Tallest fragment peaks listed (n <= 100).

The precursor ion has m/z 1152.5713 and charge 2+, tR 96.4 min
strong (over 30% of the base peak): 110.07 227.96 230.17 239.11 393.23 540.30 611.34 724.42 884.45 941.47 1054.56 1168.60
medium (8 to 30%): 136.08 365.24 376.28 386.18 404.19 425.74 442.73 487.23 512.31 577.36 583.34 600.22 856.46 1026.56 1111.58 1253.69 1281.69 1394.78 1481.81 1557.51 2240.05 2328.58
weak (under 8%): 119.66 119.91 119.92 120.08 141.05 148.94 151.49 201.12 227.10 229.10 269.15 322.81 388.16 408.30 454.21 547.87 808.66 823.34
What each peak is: 110.07 Imm-H | 120.08 Imm-F | 136.08 Imm-Y | 201.12 int(LS) | 230.17 cleaved tag | 239.11 int(TH) | 365.24 a1 | 386.18 y3-H2O | 388.16 int(C[+57.0215]GIG) | 393.23 b1 | 404.19 y3 | 487.23 y4-H2O | 512.31 a2 | 540.30 b2 | 583.34 a3 | 611.34 b3 | 724.42 b4 | 823.34 y7 | 856.46 a5 | 884.45 b5 | 941.47 b6 | 1026.56 a7 | 1054.56 b7 | 1111.58 b8 | 1168.60 b9 | 1253.69 a10 | 1281.69 b10 | 1394.78 b11 | 1481.81 b12
Likeliest peptide: [+229.1629]-YFALC[+57.0215]GIGGILSC[+57.0215]GTTHTF (prob. 99%)
Modified residues: a TMT 6/10/11-plex tag on the N-terminus, carbamidomethylation on C5 and carbamidomethylation on C13 | Formula: C101[13C]4H159N24[15N]O29S2 | Matched intensity: 76% | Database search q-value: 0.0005 | Protein: Phosphate carrier protein, mitochondrial (Mpcp2, Q9XZE4) | Position in protein: 61-79 | Organism: Drosophila melanogaster | Precursor neutral mass: 2303.128 Da | Specificity: one end was not made by the enzyme

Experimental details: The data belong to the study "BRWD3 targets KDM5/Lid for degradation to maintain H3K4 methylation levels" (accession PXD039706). Sample organism: Drosophila melanogaster. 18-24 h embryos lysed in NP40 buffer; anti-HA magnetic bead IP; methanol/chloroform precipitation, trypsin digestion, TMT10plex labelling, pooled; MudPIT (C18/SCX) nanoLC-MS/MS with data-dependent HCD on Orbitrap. Experimental condition: material: embryos; time: 18-24 h after egg laying; extract: anti-HA immunoprecipitation; mixed conditions: BRWD3-HA IP and Oregon-R control IP, 3 replicates each. Proteins were digested with trypsin. Instrument: Orbitrap Fusion, HCD.